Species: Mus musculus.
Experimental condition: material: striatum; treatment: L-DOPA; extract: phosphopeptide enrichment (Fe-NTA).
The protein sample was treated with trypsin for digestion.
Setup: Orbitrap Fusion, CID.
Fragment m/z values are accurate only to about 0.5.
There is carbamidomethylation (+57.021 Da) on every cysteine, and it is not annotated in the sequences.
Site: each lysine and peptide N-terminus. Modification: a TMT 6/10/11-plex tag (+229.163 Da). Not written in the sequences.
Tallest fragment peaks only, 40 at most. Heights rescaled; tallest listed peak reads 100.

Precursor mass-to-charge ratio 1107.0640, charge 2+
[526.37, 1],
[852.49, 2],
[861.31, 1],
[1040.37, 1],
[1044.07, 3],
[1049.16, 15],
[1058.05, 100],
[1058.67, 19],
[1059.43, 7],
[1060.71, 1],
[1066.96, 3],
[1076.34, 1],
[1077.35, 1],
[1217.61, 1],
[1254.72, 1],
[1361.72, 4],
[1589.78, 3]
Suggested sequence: RGT(+79.97)VEGSVQEVQEEK
Chance of being right: 90%
Precursor mass error: -0.4 ppm
Cleavages seen: 3 of 14
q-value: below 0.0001
From protein: PHD finger protein 24 (Phf24, Q80TL4)
Assignments:
[526.37, 1] "b3-H3PO4",
[852.49, 2] "b5",
[861.31, 1] "y5",
[1040.37, 1] "?",
[1044.07, 3] "?",
[1049.16, 15] "?",
[1058.05, 100] "parent-H3PO4^2",
[1058.67, 19] "?",
[1059.43, 7] "?",
[1060.71, 1] "?",
[1066.96, 3] "?",
[1076.34, 1] "?",
[1077.35, 1] "?",
[1217.61, 1] "?",
[1254.72, 1] "b10-H3PO4",
[1361.72, 4] "y10",
[1589.78, 3] "y12"